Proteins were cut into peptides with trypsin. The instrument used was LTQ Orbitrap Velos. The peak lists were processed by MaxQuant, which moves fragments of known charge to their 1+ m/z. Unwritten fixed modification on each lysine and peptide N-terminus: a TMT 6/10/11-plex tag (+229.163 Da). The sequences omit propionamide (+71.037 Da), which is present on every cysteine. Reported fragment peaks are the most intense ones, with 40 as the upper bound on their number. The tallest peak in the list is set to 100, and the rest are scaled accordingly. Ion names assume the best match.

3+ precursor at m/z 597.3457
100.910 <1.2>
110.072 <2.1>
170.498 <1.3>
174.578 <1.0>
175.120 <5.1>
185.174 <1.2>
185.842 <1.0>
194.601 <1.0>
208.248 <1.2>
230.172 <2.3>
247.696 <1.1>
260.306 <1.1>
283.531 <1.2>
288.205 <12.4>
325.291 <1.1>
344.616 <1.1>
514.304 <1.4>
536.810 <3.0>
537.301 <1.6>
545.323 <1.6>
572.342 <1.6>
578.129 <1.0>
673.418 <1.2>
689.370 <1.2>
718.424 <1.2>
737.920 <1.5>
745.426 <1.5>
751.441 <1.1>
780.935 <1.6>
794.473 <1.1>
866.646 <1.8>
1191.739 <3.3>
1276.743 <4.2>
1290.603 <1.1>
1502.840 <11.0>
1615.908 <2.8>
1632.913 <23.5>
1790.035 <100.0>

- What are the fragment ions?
  175.120: y(1) | 230.172: whole tag | 288.205: y(2) | 514.304: y(4) | 536.810: y(6)-NH3(2+) | 545.323: y(6)(2+) | 745.426: y(10)(2+) | 1276.743: b(7) | 1502.840: b(9) | 1615.908: b(10) | 1790.035: precursor

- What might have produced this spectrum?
    ALASEW(diox)KPEIR	probable

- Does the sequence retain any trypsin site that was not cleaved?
  None were missed.

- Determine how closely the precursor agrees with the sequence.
  Calculated m/z: 597.3453; error: +0.7 ppm.